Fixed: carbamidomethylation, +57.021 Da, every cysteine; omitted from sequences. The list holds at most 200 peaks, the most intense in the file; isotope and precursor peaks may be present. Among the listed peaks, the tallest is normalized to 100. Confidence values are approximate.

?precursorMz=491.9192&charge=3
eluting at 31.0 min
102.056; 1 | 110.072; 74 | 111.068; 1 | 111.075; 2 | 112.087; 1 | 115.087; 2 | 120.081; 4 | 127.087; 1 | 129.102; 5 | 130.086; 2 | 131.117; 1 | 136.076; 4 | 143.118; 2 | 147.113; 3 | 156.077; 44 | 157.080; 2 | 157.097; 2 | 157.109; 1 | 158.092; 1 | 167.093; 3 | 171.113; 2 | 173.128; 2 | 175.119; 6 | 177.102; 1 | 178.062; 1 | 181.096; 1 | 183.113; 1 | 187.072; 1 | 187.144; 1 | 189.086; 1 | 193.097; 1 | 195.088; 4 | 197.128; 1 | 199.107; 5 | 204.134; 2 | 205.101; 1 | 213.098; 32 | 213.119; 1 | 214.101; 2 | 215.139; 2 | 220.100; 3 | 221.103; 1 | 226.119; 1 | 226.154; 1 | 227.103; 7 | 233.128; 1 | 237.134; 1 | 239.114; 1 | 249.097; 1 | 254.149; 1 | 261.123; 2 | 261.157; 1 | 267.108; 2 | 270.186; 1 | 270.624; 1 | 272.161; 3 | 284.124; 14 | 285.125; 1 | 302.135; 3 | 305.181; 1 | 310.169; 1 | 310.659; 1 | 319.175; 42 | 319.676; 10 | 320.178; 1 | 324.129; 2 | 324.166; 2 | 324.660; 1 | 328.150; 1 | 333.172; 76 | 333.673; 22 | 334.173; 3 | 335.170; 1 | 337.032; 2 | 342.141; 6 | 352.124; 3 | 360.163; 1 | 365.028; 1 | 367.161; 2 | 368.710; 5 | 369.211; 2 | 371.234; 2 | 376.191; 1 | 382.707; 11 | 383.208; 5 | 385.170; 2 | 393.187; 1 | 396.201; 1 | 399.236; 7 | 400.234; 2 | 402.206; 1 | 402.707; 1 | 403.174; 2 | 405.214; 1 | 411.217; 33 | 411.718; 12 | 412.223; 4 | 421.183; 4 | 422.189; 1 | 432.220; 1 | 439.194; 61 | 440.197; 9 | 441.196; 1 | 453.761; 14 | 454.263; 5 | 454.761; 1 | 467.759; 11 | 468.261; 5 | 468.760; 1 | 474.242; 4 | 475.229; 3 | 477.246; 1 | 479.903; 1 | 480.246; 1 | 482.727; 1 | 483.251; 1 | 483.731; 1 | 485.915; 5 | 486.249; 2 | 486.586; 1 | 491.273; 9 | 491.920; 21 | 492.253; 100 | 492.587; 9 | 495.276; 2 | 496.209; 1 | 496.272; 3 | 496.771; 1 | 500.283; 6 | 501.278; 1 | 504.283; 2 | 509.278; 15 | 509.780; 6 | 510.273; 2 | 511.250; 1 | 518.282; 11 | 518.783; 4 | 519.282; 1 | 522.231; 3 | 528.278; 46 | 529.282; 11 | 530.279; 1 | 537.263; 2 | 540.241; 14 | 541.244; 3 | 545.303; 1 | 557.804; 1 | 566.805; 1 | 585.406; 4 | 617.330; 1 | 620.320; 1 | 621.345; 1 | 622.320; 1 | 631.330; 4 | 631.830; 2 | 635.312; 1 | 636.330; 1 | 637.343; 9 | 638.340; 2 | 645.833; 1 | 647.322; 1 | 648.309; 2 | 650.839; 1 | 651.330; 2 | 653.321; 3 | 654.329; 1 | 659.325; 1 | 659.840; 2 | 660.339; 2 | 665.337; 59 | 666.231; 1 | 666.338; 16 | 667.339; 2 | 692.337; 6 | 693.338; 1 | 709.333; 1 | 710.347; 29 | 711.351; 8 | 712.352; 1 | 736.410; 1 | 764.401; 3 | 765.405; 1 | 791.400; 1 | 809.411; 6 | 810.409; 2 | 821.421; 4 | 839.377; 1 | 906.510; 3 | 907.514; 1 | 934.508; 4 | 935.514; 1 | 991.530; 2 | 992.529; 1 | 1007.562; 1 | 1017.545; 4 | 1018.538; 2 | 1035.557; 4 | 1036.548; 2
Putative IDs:
1) RLEEHVGLTPEGH (confident, 99%)
Calculated mass: 1472.7372 Da
Bond coverage: 11 of 12
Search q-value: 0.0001
Protein match: DUF4164 family protein (F7D13_08660, A0ABX6EI95)
Position in protein: 103-115
Stretches of unproven order: L2-E3
Identified fragments:
y1+	156.077
y2+	213.098
y3+	342.141
y4+	439.194
y4++	220.100
y5+	540.241
y5++	270.624
y6+	653.321
y7+	710.347
y8+	809.411
y8++	405.214
y12++	659.325
b3+	399.236
b4+	528.278
b5+	665.337
b5++	333.172
b6+	764.401
b6++	382.707
b7+	821.421
b7++	411.217
b8+	934.508
b8++	467.759
b9+	1035.557
b9++	518.282
b10++	566.805
b11++	631.330
b12++	659.840
y2-H2O+	195.088
y3-H2O+	324.129
y4-H2O+	421.183
y5-H2O+	522.231
y6-H2O+	635.312
y7-H2O+	692.337
y8-H2O+	791.400
b2-NH3++	127.087
b4-NH3+	511.250
b5-H2O+	647.322
b5-NH3+	648.309
b5-H2O++	324.166
b5-NH3++	324.660
b7-NH3++	402.707
b9-H2O+	1017.545
b9-H2O++	509.278
b10-H2O++	557.804
b11-H2O++	622.320
b12-H2O++	650.839
b12-NH3++	651.330
a4+	500.283
a5+	637.343
a6+	736.410
a8+	906.510
a9+	1007.562
precursor-H2O+++	485.915
precursor+++	491.920
VG-CO internal	129.102
GL-CO internal	143.118
VG internal	157.097
GL internal	171.113
TP-H2O internal	181.096
EG internal	187.072
LT-CO internal	187.144
LT-H2O internal	197.128
TP internal	199.107
LT internal	215.139
PE internal	227.103
HV internal	237.134
EH-CO internal	239.114
EH-H2O internal	249.097
GLT-H2O internal	254.149
EH internal	267.108
GLT internal	272.161
PEG internal	284.124
TPE internal	328.150
GLTP internal	369.211
TPEG internal	385.170
imm(E)	102.056
imm(H)	110.072
imm(R-NH3)	112.087
imm(H) M+1	111.075
y1+ M+1	157.080
y2+ M+1	214.101
PEG internal M+1	285.125
b5++ M+1	333.673
b5++ M+2	334.173
b6++ M+1	383.208
b7++ M+1	411.718
b7++ M+2	412.223
y4-H2O+ M+1	422.189
y4+ M+1	440.197
y4+ M+2	441.196
b8++ M+1	468.261
b8++ M+2	468.760
precursor-H2O+++ M+1	486.249
precursor-H2O+++ M+2	486.586
b9-H2O++ M+1	509.780
b9++ M+1	518.783
b9++ M+2	519.282
b4+ M+1	529.282
y5+ M+1	541.244
b11++ M+1	631.830
a5+ M+1	638.340
y6+ M+1	654.329
b12++ M+1	660.339
b5+ M+1	666.338
b5+ M+2	667.339
y7-H2O+ M+1	693.338
y7+ M+1	711.351
y7+ M+2	712.352
b6+ M+1	765.405
y8+ M+1	810.409
a8+ M+1	907.514
b8+ M+1	935.514

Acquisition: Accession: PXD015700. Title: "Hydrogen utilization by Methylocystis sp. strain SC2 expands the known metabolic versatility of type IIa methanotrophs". Material from Methylocystis hydrogenophila was analysed. Sample conditions: strain: SC2; material: cells. Enzyme used for proteolysis: trypsin. The experiment used Q Exactive as its mass spectrometer.